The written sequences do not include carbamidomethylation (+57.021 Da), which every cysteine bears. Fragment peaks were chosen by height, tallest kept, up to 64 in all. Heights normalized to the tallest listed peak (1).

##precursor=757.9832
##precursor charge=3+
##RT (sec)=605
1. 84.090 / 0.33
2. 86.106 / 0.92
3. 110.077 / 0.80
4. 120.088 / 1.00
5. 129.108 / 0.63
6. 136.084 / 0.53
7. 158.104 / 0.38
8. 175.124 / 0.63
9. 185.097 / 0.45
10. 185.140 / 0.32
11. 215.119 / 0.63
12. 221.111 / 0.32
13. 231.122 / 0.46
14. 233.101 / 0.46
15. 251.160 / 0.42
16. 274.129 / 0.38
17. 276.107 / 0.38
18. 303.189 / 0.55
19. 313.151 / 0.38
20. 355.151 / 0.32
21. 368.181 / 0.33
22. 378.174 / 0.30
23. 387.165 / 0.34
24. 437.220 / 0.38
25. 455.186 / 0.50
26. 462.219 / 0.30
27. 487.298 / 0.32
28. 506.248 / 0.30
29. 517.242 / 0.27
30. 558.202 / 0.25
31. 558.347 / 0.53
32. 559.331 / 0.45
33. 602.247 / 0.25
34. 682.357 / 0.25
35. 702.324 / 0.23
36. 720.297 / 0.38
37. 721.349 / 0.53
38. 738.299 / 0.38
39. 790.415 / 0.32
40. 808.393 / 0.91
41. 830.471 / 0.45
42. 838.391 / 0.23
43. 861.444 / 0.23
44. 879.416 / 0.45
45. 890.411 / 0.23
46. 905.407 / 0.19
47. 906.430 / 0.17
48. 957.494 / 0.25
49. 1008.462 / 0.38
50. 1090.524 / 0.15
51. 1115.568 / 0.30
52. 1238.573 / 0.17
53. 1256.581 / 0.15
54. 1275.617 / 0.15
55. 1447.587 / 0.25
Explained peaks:
y1: 175.12
y3-NH3: 387.17
y12(2+): 702.32
y6: 721.35
y7: 808.39
y8-H2O: 861.44
y8: 879.42
y9: 1008.46
y11-H2O: 1238.57
y11: 1256.58
Leading candidate: M[+15.9949]EENYDAFFTEASGFLNDR
Est. probability: 90%
Modified residues: oxidation on M1
Calculated monoisotopic mass: 2270.9426 Da
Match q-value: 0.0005
Protein match: D-lactate dehydrogenase (cytochrome) (BIZ48_05950, A0A1Q9J8F6)
Taxon: Helicobacter pylori
Neutral mass: 2270.928 Da
Order not fixed by the main ion series: M1-A7, F9-T10, G14-D18

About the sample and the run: Recorded for this sample: organism: Helicobacter pylori. Digestion enzyme: trypsin.